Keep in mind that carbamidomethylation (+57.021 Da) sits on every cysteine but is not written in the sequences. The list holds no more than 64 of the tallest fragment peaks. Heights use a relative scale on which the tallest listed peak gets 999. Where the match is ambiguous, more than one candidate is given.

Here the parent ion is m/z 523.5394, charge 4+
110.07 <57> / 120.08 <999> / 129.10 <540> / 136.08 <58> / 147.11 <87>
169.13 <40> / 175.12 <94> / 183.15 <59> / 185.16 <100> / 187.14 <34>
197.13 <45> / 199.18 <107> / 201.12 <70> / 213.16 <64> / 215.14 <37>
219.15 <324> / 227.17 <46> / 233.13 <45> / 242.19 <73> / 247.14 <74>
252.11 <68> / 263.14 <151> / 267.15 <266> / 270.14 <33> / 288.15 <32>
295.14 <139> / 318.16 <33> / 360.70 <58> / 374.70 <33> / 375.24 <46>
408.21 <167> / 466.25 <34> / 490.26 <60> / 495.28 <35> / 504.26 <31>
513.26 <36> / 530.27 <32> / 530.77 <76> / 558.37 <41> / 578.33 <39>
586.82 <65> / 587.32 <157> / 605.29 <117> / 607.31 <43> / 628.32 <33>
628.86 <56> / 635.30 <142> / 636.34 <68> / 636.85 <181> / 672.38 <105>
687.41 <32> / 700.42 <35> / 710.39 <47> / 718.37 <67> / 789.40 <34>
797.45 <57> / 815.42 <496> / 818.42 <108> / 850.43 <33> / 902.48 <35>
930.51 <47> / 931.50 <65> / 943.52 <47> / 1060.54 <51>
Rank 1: FVNHHISTVLKPLDDLSR
Posterior probability: 0.99
Other possibilities: -
Modified residues: none
Monoisotopic mass: 2090.1273 Da
Precursor mass error: +0.6 ppm
Matched intensity: 53%
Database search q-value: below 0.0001
Observed mass: 2090.128 Da
Marked peaks: y1 175.12, y4 490.26, y5 605.29, y6 718.37, y7 815.42, y7++ 408.21, y8 943.52, y11++ 628.86, y12++ 672.38, y14++ 797.45, b2 247.14, b5 635.30, b5++ 318.16, b6++ 374.70, b15-NH3++ 850.43, a2 219.15, a5 607.31, internal-VL-CO 185.16, internal-IS 201.12, internal-VL 213.16, internal-LK 242.19, internal-NH 252.11, internal-STV-H2O 270.14, internal-STV 288.15, Imm-H 110.07, Imm-F 120.08

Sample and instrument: Protease used: trypsin. MS2 spectra: HCD, acquired on Orbitrap Exploris 480.